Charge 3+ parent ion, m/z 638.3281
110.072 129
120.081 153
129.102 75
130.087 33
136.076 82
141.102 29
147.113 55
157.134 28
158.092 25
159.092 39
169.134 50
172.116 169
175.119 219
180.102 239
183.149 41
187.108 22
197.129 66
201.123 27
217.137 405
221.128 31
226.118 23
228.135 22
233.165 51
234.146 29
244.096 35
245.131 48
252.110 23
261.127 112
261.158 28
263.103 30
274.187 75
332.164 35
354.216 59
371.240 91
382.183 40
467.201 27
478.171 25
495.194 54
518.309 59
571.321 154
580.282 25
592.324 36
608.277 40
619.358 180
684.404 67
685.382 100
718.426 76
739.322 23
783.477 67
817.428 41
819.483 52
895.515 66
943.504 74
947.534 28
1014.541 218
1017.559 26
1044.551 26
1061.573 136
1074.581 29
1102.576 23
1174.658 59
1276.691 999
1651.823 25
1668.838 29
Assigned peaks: 110.072 (Imm-H), 120.081 (Imm-F), 158.092 (y1-NH3), 175.119 (y1), 217.137 (a2), 245.131 (b2), 274.187 (y2), 354.216 (y3-NH3), 371.240 (y3), 495.194 (int. NENH), 518.309 (y4), 619.358 (y5), 718.426 (y6), 739.322 (b6), 947.534 (y8), 1044.551 (y9-NH3), 1061.573 (y9), 1174.658 (y10), 1651.823 (y14-NH3), 1668.838 (y14)
Shortlist:
1) MINENHINQTVTFPVR (high, 99%)
Formula: C83H133N25O25S | Calculated monoisotopic mass: 1911.9625 Da | Precursor mass error: -0.0 ppm | Cleavages seen: 10 of 15 | Neutral mass: 1911.962 Da

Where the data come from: The study covers Spodoptera frugiperda and Trichoplusia ni. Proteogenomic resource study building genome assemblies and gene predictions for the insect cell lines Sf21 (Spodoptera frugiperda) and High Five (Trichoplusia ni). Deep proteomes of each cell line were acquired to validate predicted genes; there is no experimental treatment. The sample: strain: Sf21; material: cells; extract: tryptic peptides, high pH reversed-phase prefractionated; method: MaxQuant Andromeda peak list, HCD FTMS. Proteins were subjected to digestion with trypsin. Where isotope peaks gave a fragment's charge, it was converted to its singly charged m/z.